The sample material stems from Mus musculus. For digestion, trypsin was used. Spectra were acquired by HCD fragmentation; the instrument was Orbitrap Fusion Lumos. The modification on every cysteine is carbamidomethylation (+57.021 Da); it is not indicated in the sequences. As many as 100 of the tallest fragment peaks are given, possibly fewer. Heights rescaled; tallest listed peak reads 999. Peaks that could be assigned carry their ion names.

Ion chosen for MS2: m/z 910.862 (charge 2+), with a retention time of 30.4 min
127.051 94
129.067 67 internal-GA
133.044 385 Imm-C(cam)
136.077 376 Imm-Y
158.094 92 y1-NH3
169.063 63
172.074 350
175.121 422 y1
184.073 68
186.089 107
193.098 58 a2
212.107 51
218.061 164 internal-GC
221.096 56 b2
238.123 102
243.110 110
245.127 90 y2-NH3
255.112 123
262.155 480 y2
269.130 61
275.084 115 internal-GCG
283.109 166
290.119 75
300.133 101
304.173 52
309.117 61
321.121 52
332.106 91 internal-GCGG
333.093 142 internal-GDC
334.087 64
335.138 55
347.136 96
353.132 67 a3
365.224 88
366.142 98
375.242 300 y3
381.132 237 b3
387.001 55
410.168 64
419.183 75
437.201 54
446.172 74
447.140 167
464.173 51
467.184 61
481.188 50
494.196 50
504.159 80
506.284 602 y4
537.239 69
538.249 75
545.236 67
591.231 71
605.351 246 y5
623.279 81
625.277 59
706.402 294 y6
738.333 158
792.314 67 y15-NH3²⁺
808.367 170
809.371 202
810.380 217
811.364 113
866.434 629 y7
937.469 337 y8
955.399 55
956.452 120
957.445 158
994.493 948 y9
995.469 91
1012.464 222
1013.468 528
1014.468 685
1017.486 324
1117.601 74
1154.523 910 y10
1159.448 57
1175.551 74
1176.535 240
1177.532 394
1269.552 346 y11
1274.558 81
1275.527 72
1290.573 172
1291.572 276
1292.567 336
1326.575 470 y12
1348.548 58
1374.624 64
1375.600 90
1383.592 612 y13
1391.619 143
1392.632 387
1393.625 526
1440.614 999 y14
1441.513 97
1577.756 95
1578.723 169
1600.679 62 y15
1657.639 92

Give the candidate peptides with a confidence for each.
YGCGGGDCGACTVMISR
Confidence in the match: 99%
Another precursor seems to contribute: GNAGQTNYGFANSTMER [z=2] - 172.074: b2, 243.110: b3, 300.133: b4, 808.367: y7, 1012.464: y9